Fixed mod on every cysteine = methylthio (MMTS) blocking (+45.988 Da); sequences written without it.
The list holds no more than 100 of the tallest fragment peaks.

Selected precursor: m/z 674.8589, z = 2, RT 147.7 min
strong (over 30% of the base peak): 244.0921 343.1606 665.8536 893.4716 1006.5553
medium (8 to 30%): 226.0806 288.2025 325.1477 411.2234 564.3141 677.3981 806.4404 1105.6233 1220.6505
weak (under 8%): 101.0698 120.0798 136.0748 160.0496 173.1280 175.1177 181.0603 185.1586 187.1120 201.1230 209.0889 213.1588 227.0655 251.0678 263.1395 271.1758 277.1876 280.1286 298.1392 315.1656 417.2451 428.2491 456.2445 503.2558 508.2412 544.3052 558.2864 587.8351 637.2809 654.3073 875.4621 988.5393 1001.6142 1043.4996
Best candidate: QDVISELFELR
ID confidence: 0.99
Molecular formula: C60H97N15O20
Intensity explained: 91%
Cleavages seen: 10 of 10
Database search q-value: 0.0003
Source protein: Secreted protein (HPBE_LOCUS21846, A0A183GH33)
Protein positions: 60-70
Species: Heligmosomoides polygyrus
Observed mass: 1347.703 Da
Residues whose order the peaks leave open: none
Assignments:
| m/z | ion |
|---|---|
| 101.07 | a1 |
| 120.08 | imm(F) |
| 173.13 | internal IS-CO |
| 175.12 | y1 |
| 201.12 | internal IS |
| 213.16 | internal VI |
| 226.08 | b2-H2O |
| 227.07 | b2-NH3 |
| 244.09 | b2 |
| 271.18 | y2-NH3 |
| 288.20 | y2 |
| 315.17 | a3 |
| 325.15 | b3-H2O |
| 343.16 | b3 |
| 417.25 | y3 |
| 428.25 | a4 |
| 456.24 | b4 |
| 544.31 | y9-H2O²⁺ |
| 564.31 | y4 |
| 654.31 | b6-H2O |
| 665.85 | prec-H2O²⁺ |
| 677.40 | y5 |
| 806.44 | y6 |
| 875.46 | y7-H2O |
| 893.47 | y7 |
| 988.54 | y8-H2O |
| 1006.56 | y8 |
| 1043.50 | b9-H2O |
| 1105.62 | y9 |
| 1220.65 | y10 |

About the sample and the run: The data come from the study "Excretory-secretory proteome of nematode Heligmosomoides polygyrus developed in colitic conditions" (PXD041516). Taxonomy: Heligmosomoides polygyrus bakeri. Recorded for this sample: material: excretory-secretory products; time: L4 stage (6 days post infection). Protease used: trypsin. The spectra were recorded on LTQ Orbitrap Elite.